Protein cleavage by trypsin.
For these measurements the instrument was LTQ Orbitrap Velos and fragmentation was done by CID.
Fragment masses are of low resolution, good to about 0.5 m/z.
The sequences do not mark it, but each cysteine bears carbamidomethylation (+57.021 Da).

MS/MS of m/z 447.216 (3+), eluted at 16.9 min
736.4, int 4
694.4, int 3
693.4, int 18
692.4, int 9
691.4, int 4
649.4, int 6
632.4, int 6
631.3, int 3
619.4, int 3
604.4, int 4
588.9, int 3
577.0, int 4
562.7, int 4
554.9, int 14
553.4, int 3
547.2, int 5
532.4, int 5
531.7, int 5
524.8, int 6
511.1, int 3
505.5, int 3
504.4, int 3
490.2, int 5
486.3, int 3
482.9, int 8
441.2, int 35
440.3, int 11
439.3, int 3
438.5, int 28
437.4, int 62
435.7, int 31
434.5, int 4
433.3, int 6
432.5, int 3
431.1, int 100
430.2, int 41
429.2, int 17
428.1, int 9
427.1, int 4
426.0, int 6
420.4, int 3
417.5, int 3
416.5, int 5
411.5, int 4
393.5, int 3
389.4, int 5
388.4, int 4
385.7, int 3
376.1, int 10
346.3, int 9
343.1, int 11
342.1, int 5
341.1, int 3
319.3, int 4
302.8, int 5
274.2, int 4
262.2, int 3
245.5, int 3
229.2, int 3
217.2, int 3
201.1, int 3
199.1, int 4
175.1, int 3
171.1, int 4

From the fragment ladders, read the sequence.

The precursor at m/z 447.216, charge 3+, has a neutral mass of 1338.626 Da.

The y series is read from the C-terminus and starts from water plus a proton (19.018):
y1 175.1: +156.1 = R
y2 262.2: +87.1 = S
y3 319.3: +57.1 = G
y4 376.1: +56.8 = G
y5 433.3: +57.2 = G
y6 490.2: +56.9 = G
y7 547.2: +57.0 = G
y8 604.4: +57.2 = G
y9 691.4: +87.0 = S
Step from the final y ion to the whole peptide (MH+): 648.2 = an unresolved gap

The b series goes from the N-terminus, and its starting value is a proton (1.007):
b 486.3: +485.3 = an unresolved gap
b 649.4: +163.1 = Y
b 736.4: +87.0 = S

Putting the steps together: [485.3]YSGGGGGGSR. This is not a full sequence.

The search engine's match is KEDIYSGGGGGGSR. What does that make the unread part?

485.3 Da is KEDI, whose residues add up to 485.249.
Calculated mass 1338.616 Da; observed 1338.626 Da.

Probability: 99%
Annotated peaks: 175.1 = y1; 262.2 = y2; 319.3 = y3; 346.3 = y9^2; 376.1 = y4; 428.1 = y10^2; 433.3 = y5; 441.2 = prec-H2O^3; 486.3 = b4; 490.2 = y6; 547.2 = y7; 604.4 = y8; 649.4 = b5; 691.4 = y9; 736.4 = b6